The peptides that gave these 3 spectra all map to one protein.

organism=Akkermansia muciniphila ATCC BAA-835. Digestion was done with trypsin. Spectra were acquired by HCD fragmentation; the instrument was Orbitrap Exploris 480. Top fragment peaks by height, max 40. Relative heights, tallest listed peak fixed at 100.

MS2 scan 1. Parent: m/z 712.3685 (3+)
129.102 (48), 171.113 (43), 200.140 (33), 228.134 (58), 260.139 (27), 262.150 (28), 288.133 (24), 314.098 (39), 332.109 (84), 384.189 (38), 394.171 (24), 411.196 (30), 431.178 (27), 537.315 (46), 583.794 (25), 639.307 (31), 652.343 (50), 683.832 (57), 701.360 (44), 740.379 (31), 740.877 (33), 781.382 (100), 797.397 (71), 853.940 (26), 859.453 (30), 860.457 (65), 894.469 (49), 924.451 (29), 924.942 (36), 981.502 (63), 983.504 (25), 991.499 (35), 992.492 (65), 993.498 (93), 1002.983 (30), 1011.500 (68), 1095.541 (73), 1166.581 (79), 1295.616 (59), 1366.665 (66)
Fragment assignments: 171.113 [b2], 200.140 [a3], 228.134 [b3], 262.150 [y2], 411.196 [b5-H2O], 537.315 [y4], 583.794 [y10++], 639.307 [b7-NH3], 652.343 [y5], 683.832 [y12++], 740.379 [y13++], 740.877 [y13++ M+1], 781.382 [y6], 797.397 [y14++], 853.940 [y15++], 894.469 [y7], 981.502 [y8], 1002.983 [y19-NH3++], 1011.500 [y19++], 1095.541 [y9], 1166.581 [y10], 1295.616 [y11], 1366.665 [y12]
Putative peptide: IGGNSINLAEANSLEDFKSR (90%)

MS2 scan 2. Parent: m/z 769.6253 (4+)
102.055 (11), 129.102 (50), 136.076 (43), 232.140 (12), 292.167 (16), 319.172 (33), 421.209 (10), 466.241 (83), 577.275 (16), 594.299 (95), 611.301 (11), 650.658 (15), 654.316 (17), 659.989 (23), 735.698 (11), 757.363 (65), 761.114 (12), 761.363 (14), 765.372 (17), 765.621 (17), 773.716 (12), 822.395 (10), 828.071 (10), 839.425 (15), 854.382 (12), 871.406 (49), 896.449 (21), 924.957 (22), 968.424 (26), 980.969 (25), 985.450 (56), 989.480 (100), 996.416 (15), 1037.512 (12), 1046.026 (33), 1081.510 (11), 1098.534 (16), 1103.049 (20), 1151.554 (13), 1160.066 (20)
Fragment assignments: 102.055 [immonium E], 136.076 [immonium Y], 232.140 [y2], 292.167 [b2], 319.172 [y3], 421.209 [b3], 466.241 [y4], 577.275 [y5-NH3], 594.299 [y5], 659.989 [b18+++], 735.698 [b20+++], 757.363 [y6], 765.372 [parent-NH3++++], 765.621 [parent-NH3++++ M+1], 773.716 [b21+++], 828.071 [b22+++], 839.425 [b15++], 854.382 [y7-NH3], 871.406 [y7], 896.449 [b16++], 924.957 [b17++], 968.424 [y8-NH3], 980.969 [b18-NH3++], 985.450 [y8], 989.480 [b18++], 1037.512 [b19-NH3++], 1046.026 [b19++], 1081.510 [y9-NH3], 1098.534 [y9], 1103.049 [b20++], 1151.554 [b21-NH3++], 1160.066 [b21++]
Putative peptide: YKESQKDNGGIKESLNGELNNYQFSGR (98%)

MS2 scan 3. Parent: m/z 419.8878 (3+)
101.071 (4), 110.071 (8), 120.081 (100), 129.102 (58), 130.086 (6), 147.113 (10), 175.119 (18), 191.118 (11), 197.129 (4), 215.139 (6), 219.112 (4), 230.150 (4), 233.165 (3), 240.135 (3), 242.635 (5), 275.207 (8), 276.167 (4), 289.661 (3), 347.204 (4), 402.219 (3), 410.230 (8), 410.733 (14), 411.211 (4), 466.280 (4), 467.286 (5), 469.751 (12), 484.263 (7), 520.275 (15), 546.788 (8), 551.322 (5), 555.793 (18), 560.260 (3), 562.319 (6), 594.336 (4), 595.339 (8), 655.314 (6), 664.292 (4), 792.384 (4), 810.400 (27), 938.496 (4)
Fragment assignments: 120.081 [immonium F], 129.102 [y1-H2O], 130.086 [y1-NH3], 147.113 [y1], 191.118 [a2], 219.112 [b2], 230.150 [int(TK)], 275.207 [y2], 469.751 [y8++], 520.275 [y9++], 546.788 [y10-H2O++], 551.322 [y4], 555.793 [y10++], 792.384 [y7-H2O], 810.400 [y7], 938.496 [y8]
Putative peptide: FATKGSDFEKK (99%)

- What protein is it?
  Glycoside hydrolase family 31 (Amuc_1008, B2UQU9).

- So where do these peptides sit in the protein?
  YKESQKDNGGIKESLNGELNNYQFSGR (307-333), IGGNSINLAEANSLEDFKSR (772-791), FATKGSDFEKK (806-816).

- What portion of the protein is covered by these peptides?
  Of 1311 residues, they cover 58 (4%).